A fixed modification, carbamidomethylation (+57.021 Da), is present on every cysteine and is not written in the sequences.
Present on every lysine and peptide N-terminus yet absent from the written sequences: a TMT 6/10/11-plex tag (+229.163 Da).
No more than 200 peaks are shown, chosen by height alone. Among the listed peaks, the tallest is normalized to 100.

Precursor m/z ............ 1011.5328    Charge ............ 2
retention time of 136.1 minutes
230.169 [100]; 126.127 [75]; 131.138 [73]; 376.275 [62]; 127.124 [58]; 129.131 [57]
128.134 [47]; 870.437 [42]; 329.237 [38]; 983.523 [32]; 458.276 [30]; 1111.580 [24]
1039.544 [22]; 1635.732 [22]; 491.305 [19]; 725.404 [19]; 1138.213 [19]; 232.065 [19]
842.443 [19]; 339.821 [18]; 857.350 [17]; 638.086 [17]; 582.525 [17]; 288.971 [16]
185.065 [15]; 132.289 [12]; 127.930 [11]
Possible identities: {"VEGPEEIQWFSDK": "confident"}
Modifications: only the fixed ones
Calculated mass: 2021.0512 Da
Bond coverage: 8 of 12
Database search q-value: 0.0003
Source protein: Citramalyl-CoA lyase (CLYBL, A0ABI7WN51)
Position in protein: 229-241
Precursor neutral mass: 2021.051 Da
Residues whose order the peaks leave open: G3-E6, F10-S11
Explained peaks: 376.275 [y1], 491.305 [y2], 725.404 [y4], 1039.544 [y6], 329.237 [b1], 458.276 [b2], 870.437 [b6], 983.523 [b7], 1111.580 [b8], 842.443 [a6], 230.169 [cleaved tag], 126.127 [reporter ion], 127.124 [reporter ion], 128.134 [reporter ion], 129.131 [reporter ion], 131.138 [reporter ion]

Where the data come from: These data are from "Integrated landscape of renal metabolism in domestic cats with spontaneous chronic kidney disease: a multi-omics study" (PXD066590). Sample origin: Felis catus. Conditions of this sample: material: kidney cortex. Digested with trypsin. Mass spectrometer: Orbitrap Fusion Lumos.